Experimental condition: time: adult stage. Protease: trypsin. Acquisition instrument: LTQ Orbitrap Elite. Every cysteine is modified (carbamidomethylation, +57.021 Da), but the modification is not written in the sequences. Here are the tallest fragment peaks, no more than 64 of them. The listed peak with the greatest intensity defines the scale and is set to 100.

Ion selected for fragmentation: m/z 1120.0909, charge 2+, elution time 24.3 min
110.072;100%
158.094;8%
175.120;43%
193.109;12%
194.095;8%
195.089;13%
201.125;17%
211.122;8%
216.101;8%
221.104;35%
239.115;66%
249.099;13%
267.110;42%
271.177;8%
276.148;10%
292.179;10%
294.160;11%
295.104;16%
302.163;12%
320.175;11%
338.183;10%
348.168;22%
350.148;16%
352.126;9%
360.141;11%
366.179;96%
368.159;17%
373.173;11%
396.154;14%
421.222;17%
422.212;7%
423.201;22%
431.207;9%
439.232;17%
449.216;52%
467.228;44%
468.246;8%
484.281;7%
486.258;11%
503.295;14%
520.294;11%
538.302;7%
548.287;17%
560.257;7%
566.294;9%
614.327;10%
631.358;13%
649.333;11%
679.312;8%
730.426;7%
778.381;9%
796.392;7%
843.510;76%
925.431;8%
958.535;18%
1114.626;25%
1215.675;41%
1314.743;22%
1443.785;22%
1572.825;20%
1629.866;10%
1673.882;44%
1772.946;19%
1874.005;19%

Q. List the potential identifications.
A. VEHTVTEEVTGVDLVQSQIR [secure, 99%]

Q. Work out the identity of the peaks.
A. 175.120 y1 | 503.295 y4 | 631.358 y5 | 730.426 y6 | 843.510 y7 | 958.535 y8 | 1114.626 y10 | 1215.675 y11 | 1314.743 y12 | 1443.785 y13 | 1572.825 y14 | 1673.882 y15 | 1772.946 y16 | 1874.005 y17 | 366.179 b3 | 467.228 b4 | 566.294 b5 | 796.392 b7 | 925.431 b8 | 158.094 y1-17 | 271.177 y2-17 | 614.327 y5-17 | 348.168 b3-18 | 449.216 b4-18 | 548.287 b5-18 | 649.333 b6-18 | 778.381 b7-18 | 201.125 a2 | 338.183 a3 | 439.232 a4 | 538.302 a5 | 211.122 internal HT-28 | 216.101 internal QS | 221.104 internal HT-18 | 239.115 internal HT | 249.099 internal EH-18 | 267.110 internal EH | 350.148 internal EHT-18 | 360.141 internal TEE | 368.159 internal EHT | 373.173 internal TGVD | 110.072 imm(H)

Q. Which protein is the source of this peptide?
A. Pyruvate carboxylase (CSKR_100146, A0A8T1LZE6, Clonorchis sinensis), residues 338 to 357; the same sequence is also encoded elsewhere (other genes: 1).

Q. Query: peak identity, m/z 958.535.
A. That's y8 at m/z 958.535, in other words the last 8 residues (DLVQSQIR), charge 1+.

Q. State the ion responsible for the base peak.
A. At m/z 110.072: imm(H), corresponding to the immonium ion of histidine.

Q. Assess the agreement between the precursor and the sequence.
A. m/z calculated: 1120.0819. Resulting error: +8.1 ppm.